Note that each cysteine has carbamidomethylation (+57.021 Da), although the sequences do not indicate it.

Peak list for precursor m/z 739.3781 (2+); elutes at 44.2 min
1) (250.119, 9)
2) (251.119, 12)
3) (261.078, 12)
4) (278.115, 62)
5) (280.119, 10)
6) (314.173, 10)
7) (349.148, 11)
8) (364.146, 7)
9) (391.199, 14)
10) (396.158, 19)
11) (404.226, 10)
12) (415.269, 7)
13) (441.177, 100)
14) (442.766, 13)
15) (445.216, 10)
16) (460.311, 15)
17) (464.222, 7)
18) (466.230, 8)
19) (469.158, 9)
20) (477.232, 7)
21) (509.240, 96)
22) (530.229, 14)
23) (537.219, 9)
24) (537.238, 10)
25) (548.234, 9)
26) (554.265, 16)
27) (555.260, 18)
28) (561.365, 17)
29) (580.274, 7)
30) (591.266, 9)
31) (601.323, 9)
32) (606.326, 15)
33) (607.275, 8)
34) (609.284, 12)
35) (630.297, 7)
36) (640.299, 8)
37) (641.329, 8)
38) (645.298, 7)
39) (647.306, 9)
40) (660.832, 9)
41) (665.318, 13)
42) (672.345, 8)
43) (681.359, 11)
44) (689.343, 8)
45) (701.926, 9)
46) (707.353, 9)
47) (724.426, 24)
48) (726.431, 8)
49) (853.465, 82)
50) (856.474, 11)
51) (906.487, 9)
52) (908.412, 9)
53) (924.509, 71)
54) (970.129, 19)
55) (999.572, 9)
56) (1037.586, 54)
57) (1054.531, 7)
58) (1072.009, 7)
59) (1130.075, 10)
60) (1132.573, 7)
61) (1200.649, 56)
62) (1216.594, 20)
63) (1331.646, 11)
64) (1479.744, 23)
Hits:
1. YNYLAEYTTVLK	0.99
Mods: none; Elemental formula: C70H104N14O21; Monoisotopic mass: 1476.7500 Da; Precursor error: -5.7 ppm; Matched intensity: 50%; Bond coverage: 8 of 11; From protein: Pyrimidine monooxygenase RutA (rutA, B8H1Q4); Taxon: Caulobacter vibrioides; Observed mass: 1476.742 Da; Order taken from the database: Y1-N2, T9-L11
Peak annotations:
ion	m/z
b3	441.177
y7	853.465
y8	924.509
b2	278.115
y10	1200.649
y9	1037.586
y6	724.426
y5	561.365
b4	554.265
y4	460.311
int NYL	391.199
b11	1331.646
int LAE	314.173
b4-NH3	537.238
y8-H2O	906.487
a2	250.119
int YLAE	477.232

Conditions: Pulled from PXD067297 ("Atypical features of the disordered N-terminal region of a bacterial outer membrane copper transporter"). Derived from Caulobacter vibrioides NA1000. Recorded for this sample: strain: NA1000; medium: PYE. Enzyme used for proteolysis: trypsin. Mass spectrometer used: timsTOF Pro.